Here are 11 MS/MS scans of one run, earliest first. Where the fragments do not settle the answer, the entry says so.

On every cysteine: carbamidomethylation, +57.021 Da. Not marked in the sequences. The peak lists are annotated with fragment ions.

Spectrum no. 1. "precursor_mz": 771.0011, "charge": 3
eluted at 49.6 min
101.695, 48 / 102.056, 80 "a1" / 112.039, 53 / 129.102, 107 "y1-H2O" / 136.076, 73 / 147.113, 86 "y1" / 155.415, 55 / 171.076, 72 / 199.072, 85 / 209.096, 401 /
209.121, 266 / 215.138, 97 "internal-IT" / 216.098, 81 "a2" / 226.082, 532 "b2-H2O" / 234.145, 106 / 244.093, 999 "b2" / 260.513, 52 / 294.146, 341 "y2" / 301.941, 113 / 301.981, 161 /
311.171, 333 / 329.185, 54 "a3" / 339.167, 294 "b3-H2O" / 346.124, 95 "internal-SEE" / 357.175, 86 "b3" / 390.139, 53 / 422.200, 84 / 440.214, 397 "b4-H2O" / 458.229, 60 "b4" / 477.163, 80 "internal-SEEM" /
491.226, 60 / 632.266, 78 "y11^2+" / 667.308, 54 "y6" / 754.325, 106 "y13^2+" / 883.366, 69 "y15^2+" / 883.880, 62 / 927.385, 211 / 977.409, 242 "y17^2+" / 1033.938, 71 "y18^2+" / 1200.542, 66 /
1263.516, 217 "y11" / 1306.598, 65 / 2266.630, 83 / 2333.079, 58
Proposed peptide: ENITSEEMISEENHQSSAM(+15.99)K picked at isotope +1 [very likely, 90%]
PTMs: oxidation on M19
Bond coverage: 9 of 19
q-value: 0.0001
Stretches of unproven order: E1-N2, M8-I9, S10-H14, Q15-A18

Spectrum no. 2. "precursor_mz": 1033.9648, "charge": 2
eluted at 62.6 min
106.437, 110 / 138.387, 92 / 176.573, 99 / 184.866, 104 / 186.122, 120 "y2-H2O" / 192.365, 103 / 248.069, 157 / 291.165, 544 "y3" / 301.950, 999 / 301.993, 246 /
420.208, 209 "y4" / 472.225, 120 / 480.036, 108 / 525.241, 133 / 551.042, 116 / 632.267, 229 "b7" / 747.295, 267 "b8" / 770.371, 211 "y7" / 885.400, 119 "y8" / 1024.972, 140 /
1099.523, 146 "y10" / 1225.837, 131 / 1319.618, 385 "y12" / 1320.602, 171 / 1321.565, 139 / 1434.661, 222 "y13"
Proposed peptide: TGLGGMDN(+0.98)GYTIDHNVESGK picked at isotope +1 [very likely, 90%]
PTMs: deamidation on N8
Bond coverage: 7 of 19
Taxon: Arabidopsis thaliana
Stretches of unproven order: T1-D7, G9-Y10, T11-I12, H14-V16, S18-K20

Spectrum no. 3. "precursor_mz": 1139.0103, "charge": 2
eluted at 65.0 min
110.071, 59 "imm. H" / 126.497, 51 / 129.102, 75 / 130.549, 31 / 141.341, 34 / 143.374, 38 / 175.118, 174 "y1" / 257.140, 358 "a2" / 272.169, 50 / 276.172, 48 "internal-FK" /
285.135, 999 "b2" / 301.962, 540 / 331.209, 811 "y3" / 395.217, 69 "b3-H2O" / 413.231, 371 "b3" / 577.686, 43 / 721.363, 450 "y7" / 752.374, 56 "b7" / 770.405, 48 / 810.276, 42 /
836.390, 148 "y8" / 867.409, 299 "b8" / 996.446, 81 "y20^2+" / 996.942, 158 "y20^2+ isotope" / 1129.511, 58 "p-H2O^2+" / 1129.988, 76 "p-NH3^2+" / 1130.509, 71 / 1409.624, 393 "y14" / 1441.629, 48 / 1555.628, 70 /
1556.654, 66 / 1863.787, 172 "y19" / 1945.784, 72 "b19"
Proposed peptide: HFKPQGGN(+0.98)GGSAWDDGAFDGVR picked at isotope +1 [very likely, 90%]
PTMs: deamidation on N8
Bond coverage: 8 of 21
Stretches of unproven order: H1-F2, P4-G7, G9-D14, G16-D19, G20-V21

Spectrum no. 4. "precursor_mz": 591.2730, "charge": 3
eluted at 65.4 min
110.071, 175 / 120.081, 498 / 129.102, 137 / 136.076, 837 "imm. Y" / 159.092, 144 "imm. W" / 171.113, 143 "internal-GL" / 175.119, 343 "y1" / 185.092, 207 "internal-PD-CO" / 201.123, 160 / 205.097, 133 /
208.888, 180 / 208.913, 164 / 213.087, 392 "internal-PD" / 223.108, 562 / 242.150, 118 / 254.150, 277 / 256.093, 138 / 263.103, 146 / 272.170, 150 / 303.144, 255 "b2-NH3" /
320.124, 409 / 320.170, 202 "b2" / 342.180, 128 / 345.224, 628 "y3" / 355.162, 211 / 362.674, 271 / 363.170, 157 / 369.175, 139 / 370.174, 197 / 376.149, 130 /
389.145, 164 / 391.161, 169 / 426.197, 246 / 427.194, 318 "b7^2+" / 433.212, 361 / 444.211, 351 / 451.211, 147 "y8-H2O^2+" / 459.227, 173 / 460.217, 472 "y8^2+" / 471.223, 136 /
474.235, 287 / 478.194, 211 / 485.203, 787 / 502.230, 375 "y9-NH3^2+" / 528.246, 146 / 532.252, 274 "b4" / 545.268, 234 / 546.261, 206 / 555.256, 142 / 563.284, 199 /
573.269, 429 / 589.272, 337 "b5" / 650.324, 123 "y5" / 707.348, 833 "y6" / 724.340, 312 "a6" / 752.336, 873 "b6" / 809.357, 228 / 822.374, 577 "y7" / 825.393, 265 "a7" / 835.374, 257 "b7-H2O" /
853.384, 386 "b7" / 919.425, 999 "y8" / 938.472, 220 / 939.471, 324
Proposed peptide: YRPDGYTPDGW(+3.99)DGLR [very likely, 85%]
PTMs: oxidation to kynurenine on W11
Bond coverage: 10 of 14
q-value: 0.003
Stretches of unproven order: Y1-R2, P3-D4, W11-D12, G13-L14

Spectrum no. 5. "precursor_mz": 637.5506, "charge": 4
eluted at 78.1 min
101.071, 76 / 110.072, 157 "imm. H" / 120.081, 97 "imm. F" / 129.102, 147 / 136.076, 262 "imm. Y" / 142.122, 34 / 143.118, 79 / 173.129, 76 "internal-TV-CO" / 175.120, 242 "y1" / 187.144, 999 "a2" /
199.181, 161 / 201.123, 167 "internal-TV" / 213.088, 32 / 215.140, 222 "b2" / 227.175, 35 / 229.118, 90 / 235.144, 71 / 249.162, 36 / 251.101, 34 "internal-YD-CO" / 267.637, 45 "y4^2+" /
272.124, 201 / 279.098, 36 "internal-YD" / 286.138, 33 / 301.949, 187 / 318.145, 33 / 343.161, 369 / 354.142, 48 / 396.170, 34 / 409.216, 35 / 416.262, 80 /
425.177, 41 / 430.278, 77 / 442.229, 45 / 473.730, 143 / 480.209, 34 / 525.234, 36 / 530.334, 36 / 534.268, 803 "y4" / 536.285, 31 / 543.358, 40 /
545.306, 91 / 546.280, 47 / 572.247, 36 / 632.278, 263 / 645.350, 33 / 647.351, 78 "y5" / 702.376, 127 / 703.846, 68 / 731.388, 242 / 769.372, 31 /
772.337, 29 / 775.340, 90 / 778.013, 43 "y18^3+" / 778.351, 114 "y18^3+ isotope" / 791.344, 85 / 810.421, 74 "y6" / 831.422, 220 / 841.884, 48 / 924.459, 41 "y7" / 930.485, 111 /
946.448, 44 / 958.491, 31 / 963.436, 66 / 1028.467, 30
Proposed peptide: TIM(+15.99)TVCHVYDKEENYIPFDR picked at isotope +1 [very likely, 90%]
PTMs: oxidation on M3
Bond coverage: 6 of 19
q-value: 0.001
Taxon: Arabidopsis thaliana
Stretches of unproven order: T1-I2, M3-E13, P17-D19

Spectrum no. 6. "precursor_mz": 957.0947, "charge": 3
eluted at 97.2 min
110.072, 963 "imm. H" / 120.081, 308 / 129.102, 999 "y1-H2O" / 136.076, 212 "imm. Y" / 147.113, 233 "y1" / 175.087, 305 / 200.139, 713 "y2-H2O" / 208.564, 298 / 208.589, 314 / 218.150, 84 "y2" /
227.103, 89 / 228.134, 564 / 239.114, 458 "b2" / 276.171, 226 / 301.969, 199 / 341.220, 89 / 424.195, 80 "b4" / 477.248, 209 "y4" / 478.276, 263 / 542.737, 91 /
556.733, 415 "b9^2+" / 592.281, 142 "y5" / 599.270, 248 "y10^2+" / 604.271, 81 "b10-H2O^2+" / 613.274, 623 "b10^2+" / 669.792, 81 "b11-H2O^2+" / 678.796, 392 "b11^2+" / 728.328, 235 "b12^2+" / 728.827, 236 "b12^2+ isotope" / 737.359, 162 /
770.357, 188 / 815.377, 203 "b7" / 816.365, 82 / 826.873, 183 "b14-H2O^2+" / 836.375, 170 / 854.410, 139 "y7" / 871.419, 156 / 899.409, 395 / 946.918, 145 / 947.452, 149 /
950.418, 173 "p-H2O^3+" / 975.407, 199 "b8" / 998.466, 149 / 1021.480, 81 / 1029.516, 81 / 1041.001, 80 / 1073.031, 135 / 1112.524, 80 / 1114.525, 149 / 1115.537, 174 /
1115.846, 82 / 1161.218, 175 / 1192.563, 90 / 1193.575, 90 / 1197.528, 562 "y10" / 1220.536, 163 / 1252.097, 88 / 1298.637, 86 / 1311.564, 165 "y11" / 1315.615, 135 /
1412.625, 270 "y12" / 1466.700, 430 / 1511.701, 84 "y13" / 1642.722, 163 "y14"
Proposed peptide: HTNAYLDCHLMVTNPMDYVDQMAK picked at isotope +2 [near certain, 99%]
PTMs: only the fixed ones
Bond coverage: 15 of 23
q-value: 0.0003
Stretches of unproven order: H1-T2, N3-A4, Y5-D7, P15-D17, Y18-V19, Q21-M22

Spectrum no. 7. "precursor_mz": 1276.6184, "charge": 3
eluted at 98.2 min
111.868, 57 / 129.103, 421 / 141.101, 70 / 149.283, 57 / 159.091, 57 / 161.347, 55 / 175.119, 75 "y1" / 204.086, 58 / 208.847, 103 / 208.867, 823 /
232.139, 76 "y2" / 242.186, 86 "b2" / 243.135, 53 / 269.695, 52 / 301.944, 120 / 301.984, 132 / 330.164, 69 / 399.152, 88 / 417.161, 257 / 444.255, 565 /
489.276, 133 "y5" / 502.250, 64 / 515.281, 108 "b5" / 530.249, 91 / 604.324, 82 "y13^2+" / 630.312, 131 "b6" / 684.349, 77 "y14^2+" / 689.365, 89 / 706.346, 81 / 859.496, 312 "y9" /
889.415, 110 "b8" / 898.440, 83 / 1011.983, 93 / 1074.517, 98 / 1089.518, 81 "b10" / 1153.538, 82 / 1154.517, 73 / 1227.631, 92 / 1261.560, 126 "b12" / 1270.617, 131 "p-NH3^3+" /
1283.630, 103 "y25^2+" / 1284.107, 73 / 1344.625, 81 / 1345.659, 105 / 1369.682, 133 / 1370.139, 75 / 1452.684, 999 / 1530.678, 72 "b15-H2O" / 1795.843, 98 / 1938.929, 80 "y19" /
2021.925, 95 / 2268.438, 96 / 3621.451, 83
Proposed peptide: IKTGDDCVSIGDGTENLIVEN(+0.98)VECGPGHGISIGSLGR picked at isotope +1 [likely, 75%] / IKTGDDCVSIGDGTEN(+0.98)LIVENVECGPGHGISIGSLGR picked at isotope +1 [long shot, 10%]

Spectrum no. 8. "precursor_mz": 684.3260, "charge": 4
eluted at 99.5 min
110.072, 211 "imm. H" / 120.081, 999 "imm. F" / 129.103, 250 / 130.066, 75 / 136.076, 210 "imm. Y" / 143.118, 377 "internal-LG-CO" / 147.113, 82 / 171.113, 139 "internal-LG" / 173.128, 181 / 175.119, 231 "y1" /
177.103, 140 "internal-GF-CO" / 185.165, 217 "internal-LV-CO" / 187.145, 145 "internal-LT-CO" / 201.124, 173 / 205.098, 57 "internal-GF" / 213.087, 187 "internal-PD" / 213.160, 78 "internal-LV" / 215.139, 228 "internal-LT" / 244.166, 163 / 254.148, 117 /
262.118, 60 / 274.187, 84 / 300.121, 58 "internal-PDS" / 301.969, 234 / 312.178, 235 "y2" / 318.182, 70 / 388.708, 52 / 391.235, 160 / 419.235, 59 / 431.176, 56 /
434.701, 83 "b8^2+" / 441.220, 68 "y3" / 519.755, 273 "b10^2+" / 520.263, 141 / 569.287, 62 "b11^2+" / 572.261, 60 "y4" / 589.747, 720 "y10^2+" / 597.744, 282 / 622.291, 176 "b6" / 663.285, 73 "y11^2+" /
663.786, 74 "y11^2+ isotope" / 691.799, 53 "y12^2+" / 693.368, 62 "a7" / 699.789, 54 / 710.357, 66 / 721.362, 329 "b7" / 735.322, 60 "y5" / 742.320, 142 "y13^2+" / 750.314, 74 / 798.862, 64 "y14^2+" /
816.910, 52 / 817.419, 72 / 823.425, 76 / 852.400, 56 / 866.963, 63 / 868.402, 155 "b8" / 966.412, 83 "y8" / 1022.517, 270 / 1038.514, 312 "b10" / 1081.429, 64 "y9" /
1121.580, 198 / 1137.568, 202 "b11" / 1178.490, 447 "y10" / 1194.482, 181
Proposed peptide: AGENHLVM(+15.99)LGVLTGFPDSGSYMEHR picked at isotope +1 [near certain, 99%]
PTMs: oxidation on M8
Bond coverage: 16 of 24
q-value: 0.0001
Taxon: Arabidopsis thaliana
Stretches of unproven order: A1-L6, L9-G10, S18-S20

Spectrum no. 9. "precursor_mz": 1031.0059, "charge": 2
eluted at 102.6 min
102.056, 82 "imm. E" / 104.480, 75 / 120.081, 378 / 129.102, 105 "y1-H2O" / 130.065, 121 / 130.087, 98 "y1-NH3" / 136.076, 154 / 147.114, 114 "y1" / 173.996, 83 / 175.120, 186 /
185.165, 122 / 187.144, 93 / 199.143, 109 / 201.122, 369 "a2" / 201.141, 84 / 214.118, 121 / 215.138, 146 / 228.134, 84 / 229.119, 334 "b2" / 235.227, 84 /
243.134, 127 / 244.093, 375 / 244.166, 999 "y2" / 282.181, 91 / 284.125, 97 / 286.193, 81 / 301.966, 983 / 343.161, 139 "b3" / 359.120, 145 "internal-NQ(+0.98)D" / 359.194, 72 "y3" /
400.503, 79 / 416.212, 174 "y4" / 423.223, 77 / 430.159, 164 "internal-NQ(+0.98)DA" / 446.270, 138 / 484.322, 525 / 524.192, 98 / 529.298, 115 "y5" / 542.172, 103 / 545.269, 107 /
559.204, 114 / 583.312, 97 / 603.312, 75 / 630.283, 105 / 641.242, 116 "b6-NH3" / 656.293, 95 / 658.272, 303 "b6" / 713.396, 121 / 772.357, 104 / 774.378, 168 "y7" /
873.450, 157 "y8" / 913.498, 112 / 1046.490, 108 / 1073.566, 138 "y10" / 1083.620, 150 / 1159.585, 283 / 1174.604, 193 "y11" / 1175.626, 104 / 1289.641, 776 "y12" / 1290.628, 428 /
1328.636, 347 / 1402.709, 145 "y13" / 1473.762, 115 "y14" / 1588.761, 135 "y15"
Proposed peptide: VENQ(+0.98)DAIDTSIVNMLGDPK picked at isotope +1 [likely, 65%] / VENQDAIDTSIVNMLGDPK picked at isotope +2 [long shot, 15%] / VEN(+0.98)QDAIDTSIVNMLGDPK picked at isotope +1 [long shot, 5%]

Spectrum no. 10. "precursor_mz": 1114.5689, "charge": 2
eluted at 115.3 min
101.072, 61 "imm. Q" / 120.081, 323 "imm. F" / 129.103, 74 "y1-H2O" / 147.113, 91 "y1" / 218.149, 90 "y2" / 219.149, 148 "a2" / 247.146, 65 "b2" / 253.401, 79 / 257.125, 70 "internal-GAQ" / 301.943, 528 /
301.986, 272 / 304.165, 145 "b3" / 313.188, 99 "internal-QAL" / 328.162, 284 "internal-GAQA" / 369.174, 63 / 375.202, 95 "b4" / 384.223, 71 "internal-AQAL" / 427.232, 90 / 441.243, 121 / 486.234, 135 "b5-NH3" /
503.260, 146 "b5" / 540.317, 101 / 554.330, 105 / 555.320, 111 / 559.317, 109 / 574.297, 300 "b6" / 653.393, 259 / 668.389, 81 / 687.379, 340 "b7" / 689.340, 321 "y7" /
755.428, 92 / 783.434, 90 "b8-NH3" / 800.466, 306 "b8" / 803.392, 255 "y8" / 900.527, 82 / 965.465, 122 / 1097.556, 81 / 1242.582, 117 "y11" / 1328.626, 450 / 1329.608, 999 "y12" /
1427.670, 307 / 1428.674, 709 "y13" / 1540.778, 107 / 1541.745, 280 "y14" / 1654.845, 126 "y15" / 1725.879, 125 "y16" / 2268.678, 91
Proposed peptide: FVGAQALLVSEFYNGAN(+0.98)DLAK [likely, 70%] / FVGAQALLVSEFYN(+0.98)GANDLAK [long shot, 20%]

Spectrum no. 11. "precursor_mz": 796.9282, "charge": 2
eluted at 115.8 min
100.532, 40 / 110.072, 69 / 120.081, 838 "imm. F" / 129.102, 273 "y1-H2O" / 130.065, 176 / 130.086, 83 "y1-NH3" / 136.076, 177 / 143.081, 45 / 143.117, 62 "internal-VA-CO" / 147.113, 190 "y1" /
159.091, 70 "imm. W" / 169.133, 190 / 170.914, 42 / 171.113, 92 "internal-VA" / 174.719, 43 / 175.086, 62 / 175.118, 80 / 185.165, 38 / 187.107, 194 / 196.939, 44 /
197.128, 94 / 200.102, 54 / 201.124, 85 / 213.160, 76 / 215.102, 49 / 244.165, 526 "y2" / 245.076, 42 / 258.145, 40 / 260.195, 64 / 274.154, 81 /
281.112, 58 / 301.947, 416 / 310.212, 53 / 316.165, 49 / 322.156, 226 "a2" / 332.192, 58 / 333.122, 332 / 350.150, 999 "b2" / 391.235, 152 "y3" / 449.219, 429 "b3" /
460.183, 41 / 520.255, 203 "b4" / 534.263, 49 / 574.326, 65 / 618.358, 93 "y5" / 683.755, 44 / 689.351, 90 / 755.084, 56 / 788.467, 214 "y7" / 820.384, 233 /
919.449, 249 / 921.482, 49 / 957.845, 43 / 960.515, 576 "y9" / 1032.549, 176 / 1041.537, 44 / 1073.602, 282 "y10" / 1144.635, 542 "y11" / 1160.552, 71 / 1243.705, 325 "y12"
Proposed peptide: FW(+15.99)VALGDGINLFPK [likely, 75%]

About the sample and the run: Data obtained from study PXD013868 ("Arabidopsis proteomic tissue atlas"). Species sampled: Arabidopsis thaliana. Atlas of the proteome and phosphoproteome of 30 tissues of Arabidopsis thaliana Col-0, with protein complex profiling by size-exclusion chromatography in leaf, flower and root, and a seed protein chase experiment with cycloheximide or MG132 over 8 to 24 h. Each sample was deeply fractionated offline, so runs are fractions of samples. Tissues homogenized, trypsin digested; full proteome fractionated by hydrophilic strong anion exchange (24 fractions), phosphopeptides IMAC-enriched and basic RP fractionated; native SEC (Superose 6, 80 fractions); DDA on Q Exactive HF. Digestion of the proteins employed trypsin. Fragmentation: HCD; instrument: Q Exactive HF.